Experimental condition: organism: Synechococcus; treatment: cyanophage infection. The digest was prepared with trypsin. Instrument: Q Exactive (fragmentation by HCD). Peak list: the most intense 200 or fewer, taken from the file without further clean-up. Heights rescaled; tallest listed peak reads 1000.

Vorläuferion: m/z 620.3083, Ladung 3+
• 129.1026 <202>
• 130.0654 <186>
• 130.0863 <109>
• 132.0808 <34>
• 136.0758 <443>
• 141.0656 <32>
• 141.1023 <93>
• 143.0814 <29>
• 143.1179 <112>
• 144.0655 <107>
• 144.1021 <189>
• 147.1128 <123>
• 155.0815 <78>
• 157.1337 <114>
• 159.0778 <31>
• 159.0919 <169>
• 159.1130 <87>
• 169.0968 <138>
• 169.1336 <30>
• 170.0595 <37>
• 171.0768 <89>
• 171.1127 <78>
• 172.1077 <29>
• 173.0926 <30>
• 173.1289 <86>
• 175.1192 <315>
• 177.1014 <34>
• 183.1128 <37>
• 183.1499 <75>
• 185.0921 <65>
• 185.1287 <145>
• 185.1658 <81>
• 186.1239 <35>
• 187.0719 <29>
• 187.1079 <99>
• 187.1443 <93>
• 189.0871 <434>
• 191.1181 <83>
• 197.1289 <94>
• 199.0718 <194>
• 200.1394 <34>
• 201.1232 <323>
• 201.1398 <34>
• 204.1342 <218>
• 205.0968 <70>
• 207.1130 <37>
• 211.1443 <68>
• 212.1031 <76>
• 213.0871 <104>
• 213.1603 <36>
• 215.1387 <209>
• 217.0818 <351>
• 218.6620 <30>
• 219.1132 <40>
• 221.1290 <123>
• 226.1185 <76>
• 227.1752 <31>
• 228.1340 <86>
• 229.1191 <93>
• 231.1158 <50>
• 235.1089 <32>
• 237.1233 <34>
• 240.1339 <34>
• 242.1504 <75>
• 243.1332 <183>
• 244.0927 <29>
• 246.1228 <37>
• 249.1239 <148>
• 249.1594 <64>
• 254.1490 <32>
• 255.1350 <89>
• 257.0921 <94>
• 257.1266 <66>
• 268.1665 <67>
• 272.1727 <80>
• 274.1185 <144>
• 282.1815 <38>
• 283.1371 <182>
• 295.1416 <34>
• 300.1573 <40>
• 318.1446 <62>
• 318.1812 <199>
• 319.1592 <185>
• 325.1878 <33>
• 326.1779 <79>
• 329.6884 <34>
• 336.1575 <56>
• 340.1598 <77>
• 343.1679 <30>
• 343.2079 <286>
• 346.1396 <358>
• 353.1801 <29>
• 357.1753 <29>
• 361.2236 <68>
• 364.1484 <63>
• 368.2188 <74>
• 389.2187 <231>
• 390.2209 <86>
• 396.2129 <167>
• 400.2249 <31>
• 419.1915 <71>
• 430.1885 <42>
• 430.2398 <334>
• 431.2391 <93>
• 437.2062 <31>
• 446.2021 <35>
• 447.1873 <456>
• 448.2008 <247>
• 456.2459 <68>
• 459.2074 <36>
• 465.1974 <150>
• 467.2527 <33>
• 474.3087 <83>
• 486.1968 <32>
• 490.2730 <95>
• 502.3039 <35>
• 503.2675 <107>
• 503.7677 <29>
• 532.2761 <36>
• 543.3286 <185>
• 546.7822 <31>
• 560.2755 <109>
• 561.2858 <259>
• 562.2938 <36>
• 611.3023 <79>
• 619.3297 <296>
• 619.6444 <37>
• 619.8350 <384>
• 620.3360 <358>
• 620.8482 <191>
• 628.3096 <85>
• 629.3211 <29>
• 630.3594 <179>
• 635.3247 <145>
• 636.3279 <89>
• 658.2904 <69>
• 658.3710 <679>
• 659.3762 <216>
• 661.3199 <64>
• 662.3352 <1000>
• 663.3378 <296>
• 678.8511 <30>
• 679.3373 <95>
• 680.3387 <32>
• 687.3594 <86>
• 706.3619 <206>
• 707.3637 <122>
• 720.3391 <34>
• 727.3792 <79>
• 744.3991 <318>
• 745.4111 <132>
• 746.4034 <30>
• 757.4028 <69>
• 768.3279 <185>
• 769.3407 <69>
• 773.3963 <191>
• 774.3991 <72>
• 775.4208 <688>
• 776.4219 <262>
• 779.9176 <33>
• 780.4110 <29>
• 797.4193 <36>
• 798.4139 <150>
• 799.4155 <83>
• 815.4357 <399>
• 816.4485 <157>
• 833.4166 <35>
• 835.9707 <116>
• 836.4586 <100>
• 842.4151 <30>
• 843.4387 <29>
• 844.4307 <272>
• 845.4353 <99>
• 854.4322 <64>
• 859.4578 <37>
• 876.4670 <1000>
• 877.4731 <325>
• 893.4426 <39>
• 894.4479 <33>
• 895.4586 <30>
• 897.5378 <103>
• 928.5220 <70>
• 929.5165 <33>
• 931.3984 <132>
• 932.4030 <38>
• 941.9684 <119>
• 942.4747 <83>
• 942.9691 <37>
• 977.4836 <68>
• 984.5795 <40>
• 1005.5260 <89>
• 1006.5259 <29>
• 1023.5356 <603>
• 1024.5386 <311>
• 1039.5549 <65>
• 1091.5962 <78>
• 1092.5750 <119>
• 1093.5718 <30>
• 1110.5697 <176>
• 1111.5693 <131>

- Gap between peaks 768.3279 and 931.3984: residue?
  gap=163.0705; residue=tyrosine (Y); residue mass=163.0633

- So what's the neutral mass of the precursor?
  Mass (neutral) 1857.903 Da, computed as (m/z − 1.00728) × 3.

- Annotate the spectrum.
  y1 +R 175.1192 | y3 +PA 343.2079 | y3^2 172.1077 | y4 +S 430.2398 | y5 +L 543.3286 | y6 +S 630.3594 | y7 +N 744.3991 | y8 +A 815.4357 | y9 +I 928.5220 | y10 +Y 1091.5962 | y13^2 +PGQ 687.3594 | b2 +WS 274.1185 | b4 +PD 486.1968 | b7 +PGQ 768.3279 | b8 +Y 931.3984 | y3-NH3 326.1779 | y4-NH3^2 207.1130 | y7-NH3 727.3792 | y8-H2O 797.4193 | y8-NH3 798.4139 | y9-NH3^2 456.2459 | y13-NH3^2 678.8511 | a2 246.1228 | immonium Y 136.0758 | immonium W 159.0919 | y4 iso1 431.2391 | y8-NH3 iso1 799.4155 | b8 iso1 932.4030

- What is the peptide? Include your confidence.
    WSPDPGQYIANSLSPAR | 99%

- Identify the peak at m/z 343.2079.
  m/z 343.2079 = y3; the last 3 residues (PAR), charge 1+.

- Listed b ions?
  b2, b4, b7 and b8.

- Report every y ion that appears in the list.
  y1, y3, y4, y5, y6, y7, y8, y9, y10 and y13.

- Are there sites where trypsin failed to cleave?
  There are none.